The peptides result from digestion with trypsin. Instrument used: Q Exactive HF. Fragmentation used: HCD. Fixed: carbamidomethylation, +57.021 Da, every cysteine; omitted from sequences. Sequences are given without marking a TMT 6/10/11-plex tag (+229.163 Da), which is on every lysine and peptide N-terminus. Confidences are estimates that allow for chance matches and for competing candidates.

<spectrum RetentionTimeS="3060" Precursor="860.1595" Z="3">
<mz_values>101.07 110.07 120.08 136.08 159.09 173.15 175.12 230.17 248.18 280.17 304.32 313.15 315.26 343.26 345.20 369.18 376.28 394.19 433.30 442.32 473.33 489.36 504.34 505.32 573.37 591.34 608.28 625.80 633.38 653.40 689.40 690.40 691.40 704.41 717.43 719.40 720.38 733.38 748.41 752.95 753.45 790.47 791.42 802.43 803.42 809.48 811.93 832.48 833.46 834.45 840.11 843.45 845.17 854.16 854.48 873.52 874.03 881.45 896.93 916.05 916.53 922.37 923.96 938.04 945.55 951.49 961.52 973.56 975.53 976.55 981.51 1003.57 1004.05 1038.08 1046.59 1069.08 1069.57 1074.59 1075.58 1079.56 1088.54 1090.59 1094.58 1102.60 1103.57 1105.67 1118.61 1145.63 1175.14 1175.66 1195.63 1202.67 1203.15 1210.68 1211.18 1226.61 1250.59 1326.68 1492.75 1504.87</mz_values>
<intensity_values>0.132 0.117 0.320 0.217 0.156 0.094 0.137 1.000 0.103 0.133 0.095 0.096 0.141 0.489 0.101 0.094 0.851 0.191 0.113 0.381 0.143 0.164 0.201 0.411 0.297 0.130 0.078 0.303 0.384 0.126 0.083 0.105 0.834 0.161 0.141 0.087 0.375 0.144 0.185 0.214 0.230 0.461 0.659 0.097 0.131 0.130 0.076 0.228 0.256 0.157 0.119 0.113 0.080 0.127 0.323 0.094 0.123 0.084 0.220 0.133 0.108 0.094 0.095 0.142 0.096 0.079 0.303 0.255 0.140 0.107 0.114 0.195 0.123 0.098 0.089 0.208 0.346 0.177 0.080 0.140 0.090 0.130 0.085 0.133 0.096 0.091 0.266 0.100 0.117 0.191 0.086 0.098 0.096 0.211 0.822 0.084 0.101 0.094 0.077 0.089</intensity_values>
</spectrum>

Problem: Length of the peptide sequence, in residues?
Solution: Residues: 16.

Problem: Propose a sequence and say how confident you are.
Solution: LVMMEQIAQSLKDEQK, 99%

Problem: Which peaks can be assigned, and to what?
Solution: 101.07 [imm(Q)], 230.17 [cleaved tag], 315.26 [a1], 343.26 [b1], 376.28 [y1], 442.32 [b2], 504.34 [y2], 573.37 [b3], 633.38 [y3], 653.40 [y7^2+], 704.41 [b4], 717.43 [y8^2+], 748.41 [y4], 752.95 [y9^2+], 753.45 [y9^2+ iso1], 809.48 [y10^2+], 833.46 [b5], 854.16 [parent-18^3+], 854.48 [parent-17^3+], 873.52 [y11^2+], 874.03 [y11^2+ iso1], 916.05 [b12^2+], 938.04 [y12^2+], 961.52 [b6], 973.56 [b13^2+], 1003.57 [y13^2+], 1038.08 [b14^2+], 1069.08 [y14^2+], 1074.59 [b7], 1105.67 [y5], 1118.61 [y15^2+], 1145.63 [b8], 1504.87 [y9]

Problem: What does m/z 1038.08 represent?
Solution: The annotation at m/z 1038.08 is b14^2+, which stands for the first 14 residues (LVMMEQIAQSLKDE), charge 2+.